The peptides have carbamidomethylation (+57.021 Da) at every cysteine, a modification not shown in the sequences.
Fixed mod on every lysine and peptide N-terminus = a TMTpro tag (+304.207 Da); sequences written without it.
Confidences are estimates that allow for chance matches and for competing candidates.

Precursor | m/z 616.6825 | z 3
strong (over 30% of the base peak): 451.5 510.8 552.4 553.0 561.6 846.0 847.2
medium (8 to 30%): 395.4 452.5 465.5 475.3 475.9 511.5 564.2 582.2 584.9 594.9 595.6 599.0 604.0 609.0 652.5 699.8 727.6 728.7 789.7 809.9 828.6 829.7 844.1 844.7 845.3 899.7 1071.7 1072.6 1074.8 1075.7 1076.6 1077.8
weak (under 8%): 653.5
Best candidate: TFVHCATIYK
How sure: 98%
Mods: only the fixed ones
Elemental formula: C73[13C]14H136N16[15N]4O21S
Monoisotopic mass: 1847.0261 Da
Error: -0.2 ppm
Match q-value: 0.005
Order not fixed by the main ion series: T1-V3, I8-Y9
Fragment matches: 395.4 b(4)^2, 451.5 y(1), 452.5 y(1) 13C, 475.3 b(5)^2, 510.8 b(6)^2, 552.4 b(7)-H2O^2, 561.6 b(7)^2, 599.0 y(7)^2, 609.0 b(8)-H2O^2, 652.5 b(3), 699.8 b(9)^2, 727.6 y(3), 728.7 y(3) 13C, 789.7 b(4), 828.6 y(4), 829.7 y(4) 13C, 899.7 y(5)

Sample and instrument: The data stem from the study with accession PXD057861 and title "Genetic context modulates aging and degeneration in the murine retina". The biological material was derived from Mus musculus. The protein sample was treated with trypsin for digestion. Fragment spectra were generated by CID and measured on Orbitrap Eclipse. Expect fragment mass errors of up to 0.5 m/z.